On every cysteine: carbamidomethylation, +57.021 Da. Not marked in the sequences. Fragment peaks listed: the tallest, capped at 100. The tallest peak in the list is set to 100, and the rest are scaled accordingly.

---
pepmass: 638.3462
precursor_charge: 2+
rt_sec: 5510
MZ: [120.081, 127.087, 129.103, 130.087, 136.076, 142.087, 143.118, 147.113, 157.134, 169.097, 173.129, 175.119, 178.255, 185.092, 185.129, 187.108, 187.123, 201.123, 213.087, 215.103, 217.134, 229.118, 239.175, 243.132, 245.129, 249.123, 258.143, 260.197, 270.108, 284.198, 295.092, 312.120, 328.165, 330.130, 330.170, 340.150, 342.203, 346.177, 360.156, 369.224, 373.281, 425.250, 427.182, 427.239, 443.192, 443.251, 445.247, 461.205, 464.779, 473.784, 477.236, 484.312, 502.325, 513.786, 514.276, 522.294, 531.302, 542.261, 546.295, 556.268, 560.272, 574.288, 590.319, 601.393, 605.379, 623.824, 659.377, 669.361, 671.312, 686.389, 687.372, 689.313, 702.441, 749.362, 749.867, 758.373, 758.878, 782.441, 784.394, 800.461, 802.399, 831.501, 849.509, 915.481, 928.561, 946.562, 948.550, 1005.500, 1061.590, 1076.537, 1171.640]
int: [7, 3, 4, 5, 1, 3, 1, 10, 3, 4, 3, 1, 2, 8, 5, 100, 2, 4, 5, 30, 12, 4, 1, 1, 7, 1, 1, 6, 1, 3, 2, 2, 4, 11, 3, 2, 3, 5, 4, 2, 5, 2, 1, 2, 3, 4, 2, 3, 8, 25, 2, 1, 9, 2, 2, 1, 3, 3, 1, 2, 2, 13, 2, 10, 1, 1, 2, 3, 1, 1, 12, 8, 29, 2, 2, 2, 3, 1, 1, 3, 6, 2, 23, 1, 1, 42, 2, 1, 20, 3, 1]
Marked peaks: imm F = 120.08 | y1-H2O = 129.10 | y1-NH3 = 130.09 | y1 = 147.11 | TV-CO internal = 173.13 | DP-CO internal = 185.09 | a2 = 187.11 | TV internal = 201.12 | DP internal = 213.09 | b2 = 215.10 | PF-CO internal = 217.13 | VE internal = 229.12 | EI internal = 243.13 | PF internal = 245.13 | FT internal = 249.12 | y2 = 260.20 | b3-H2O = 312.12 | PFT-H2O internal = 328.17 | b3 = 330.13 | VEI internal = 342.20 | PFT internal = 346.18 | DPF internal = 360.16 | y3 = 373.28 | b4 = 427.18 | TVEI internal = 443.25 | PFTV internal = 445.25 | DPFT internal = 461.21 | y8-H2O++ = 464.78 | y8++ = 473.78 | FTVE internal = 477.24 | y4-H2O = 484.31 | y4 = 502.33 | y9-H2O++ = 522.29 | y9++ = 531.30 | PFTVE internal = 574.29 | y5 = 601.39 | PFTVEI internal = 687.37 | y6 = 702.44 | y7-H2O = 831.50 | y7 = 849.51 | y8 = 946.56 | y9 = 1061.59
Best match: DVDPFTVEIIK, confident, 99%
Mods: none | Chemical formula: C59H94N12O19 | Calculated mass: 1274.6758 Da | Precursor mass error: +1.6 ppm | Explained intensity: 80% | Backbone bonds with an ion: 9 of 10 | Measured neutral mass: 1274.678 Da | Residues whose order the peaks leave open: D1-V2

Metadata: The sample comes from Moorella thermoacetica ATCC 39073. The sample: strain: ATCC 39073. Proteins were cut into peptides with trypsin. Fragment spectra were generated by HCD and measured on Orbitrap Fusion Lumos.